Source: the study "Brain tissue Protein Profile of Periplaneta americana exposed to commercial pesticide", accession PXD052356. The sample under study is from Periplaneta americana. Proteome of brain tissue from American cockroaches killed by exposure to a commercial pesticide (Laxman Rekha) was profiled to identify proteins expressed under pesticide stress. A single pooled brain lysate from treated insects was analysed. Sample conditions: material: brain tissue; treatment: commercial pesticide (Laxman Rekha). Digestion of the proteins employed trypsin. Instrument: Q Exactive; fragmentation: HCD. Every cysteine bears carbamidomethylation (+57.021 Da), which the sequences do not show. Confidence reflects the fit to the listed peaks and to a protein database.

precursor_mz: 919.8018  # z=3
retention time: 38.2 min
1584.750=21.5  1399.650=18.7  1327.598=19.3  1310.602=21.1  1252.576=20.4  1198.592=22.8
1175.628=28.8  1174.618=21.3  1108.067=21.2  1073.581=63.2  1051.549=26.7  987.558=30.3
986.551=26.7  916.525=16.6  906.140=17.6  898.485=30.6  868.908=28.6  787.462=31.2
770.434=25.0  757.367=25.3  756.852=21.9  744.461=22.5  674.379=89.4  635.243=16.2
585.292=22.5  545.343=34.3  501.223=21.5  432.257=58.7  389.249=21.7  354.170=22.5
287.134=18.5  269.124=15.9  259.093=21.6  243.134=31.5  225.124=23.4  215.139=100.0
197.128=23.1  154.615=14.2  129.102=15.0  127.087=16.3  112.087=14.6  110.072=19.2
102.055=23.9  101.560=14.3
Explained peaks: {"y3 +NK[Carbamyl]K": 432.257, "y4 +L": 545.343, "y5 +E": 674.379, "y6 +I": 787.462, "y8 +AQ": 986.551, "y9 +S": 1073.581, "b2 +EL": 243.134, "b4 +EE": 501.223, "b10": 1198.592, "b14²⁺": 756.852, "y1-H2O": 129.102, "y6-NH3": 770.434, "y7-NH3": 898.485, "b2-H2O": 225.124, "b3-H2O": 354.170, "b9-H2O": 1051.549, "b11-NH3": 1310.602, "a1": 102.055, "a2": 215.139, "int EE": 259.093, "int SAQ-H2O": 269.124, "int SAQ": 287.134, "imm. R-NH3": 112.087, "y8+i": 987.558}
Leading candidate: ELEELGERLEEAGGATSAQIELNK[Carbamyl]K
Match confidence: possible, 40%
Runners-up: none in contention
Neutral mass: 2756.384 Da